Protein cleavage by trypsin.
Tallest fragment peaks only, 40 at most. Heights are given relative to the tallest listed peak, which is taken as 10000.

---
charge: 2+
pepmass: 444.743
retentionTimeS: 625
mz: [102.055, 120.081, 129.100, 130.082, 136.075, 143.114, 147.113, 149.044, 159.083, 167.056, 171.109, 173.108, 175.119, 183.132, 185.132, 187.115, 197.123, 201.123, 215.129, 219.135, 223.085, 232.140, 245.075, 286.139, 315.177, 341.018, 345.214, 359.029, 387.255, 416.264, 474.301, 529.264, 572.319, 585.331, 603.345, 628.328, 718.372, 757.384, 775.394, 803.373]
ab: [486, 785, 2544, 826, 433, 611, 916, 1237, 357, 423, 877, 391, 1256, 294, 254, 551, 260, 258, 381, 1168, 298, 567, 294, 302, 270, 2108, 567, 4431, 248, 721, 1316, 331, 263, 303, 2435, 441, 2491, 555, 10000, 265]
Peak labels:
102.06  immonium E
175.12  y1
201.12  internal SL
245.08  internal DE
286.14  b3
474.30  y4
585.33  y5-H2O
603.35  y5
718.37  y6
757.38  y7-H2O
775.39  y7
Proposed sequence: IGDESLVR (0.99)
Elemental formula: C37H65N11O14
Theoretical neutral mass: 887.4712 Da
Share of listed intensity explained: 46%
Stretches of unproven order: S5-V7